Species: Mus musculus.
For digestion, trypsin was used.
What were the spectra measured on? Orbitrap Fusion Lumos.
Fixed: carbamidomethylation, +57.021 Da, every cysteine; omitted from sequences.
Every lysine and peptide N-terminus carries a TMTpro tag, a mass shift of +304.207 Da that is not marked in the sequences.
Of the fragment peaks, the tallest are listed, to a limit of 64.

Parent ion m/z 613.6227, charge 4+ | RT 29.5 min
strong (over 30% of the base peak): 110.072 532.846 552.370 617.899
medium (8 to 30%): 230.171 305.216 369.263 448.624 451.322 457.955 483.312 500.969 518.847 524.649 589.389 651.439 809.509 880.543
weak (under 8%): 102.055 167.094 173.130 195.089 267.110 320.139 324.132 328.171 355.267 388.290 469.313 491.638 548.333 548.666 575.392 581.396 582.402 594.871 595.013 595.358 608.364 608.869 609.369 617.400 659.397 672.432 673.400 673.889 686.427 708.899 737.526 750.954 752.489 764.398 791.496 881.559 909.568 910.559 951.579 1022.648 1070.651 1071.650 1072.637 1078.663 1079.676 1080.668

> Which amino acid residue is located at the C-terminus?
Lysine, K.

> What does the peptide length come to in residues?
The peptide has 15 residues.

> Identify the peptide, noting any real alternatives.
KPMVLGHEAAGTVTK (prob. 99%)

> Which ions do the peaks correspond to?
102.055 is imm. E, 110.072 is imm. H, 167.094 is GH-CO internal, 195.089 is GH internal, 267.110 is HE internal, 305.216 is cleaved tag, 324.132 is GHE internal, 328.171 is PMV internal, 369.263 is b1++, 451.322 is y1, 457.955 is b7+++, 483.312 is b3++, 500.969 is b8+++, 524.649 is b9+++, 532.846 is b4++, 548.333 is b10+++, 548.666 is b10+++ 13C, 552.370 is y2, 589.389 is b5++, 609.369 is precursor-NH3++++, 617.899 is b6++, 651.439 is y3, 686.427 is b7++, 737.526 is b1, 750.954 is b8++, 752.489 is y4, 791.496 is y5-H2O, 809.509 is y5, 880.543 is y6, 951.579 is y7

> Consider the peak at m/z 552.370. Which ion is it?
Peak m/z 552.370 -> y2: the last 2 residues (TK), charge 1+.

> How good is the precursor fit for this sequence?
Calculated m/z 613.6198 implies an error of +4.7 ppm.

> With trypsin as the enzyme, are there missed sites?
No.